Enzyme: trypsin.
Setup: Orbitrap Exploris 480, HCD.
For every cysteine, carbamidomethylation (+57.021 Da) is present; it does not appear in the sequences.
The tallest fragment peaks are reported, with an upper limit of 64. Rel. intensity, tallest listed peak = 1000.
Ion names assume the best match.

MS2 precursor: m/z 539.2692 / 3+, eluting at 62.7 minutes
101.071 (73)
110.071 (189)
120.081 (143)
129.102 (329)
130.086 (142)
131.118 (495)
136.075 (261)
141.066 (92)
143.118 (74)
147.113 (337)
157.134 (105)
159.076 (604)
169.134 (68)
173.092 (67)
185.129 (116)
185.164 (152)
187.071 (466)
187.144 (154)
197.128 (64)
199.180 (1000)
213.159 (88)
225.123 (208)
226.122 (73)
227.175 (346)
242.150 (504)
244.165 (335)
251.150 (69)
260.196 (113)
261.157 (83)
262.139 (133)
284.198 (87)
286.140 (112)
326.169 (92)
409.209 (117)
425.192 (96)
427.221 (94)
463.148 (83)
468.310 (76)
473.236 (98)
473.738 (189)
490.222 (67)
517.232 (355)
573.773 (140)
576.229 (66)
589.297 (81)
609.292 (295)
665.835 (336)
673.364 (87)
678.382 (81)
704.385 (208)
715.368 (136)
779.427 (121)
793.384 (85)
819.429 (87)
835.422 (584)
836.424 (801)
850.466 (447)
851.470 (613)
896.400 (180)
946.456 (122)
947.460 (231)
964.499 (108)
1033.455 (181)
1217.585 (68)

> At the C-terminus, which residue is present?
Lysine (K)

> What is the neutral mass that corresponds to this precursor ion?
Result 1614.786 Da; calc: (m/z − 1.00728) × 3.

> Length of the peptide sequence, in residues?
The peptide has 14 residues.

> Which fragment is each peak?
m/z 159.076: a2
m/z 187.071: b2
m/z 517.232: y8++
m/z 147.113: y1
m/z 665.835: y11++
m/z 129.102: y1-H2O
m/z 609.292: y10++
m/z 136.075: imm. Y
m/z 110.071: imm. H
m/z 473.738: b9-H2O++
m/z 1033.455: y8
m/z 896.400: y7
m/z 130.086: y1-NH3
m/z 573.773: y9++
m/z 715.368: y12++
m/z 262.139: y2
m/z 946.456: b9-H2O
m/z 286.140: b3
m/z 284.198: AVI internal
m/z 1217.585: y10

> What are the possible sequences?
DAVIALHEDNIYDK
Conf.: 99%

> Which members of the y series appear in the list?
y1, y2, y7, y8, y9, y10, y11 and y12.

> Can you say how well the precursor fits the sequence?
The theoretical m/z is 539.2703, which gives an error of -2.0 ppm.

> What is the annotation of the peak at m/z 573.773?
m/z 573.773 is due to y9++, that is, the last 9 residues (LHEDNIYDK), charge 2+.

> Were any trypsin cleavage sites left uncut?
None were missed.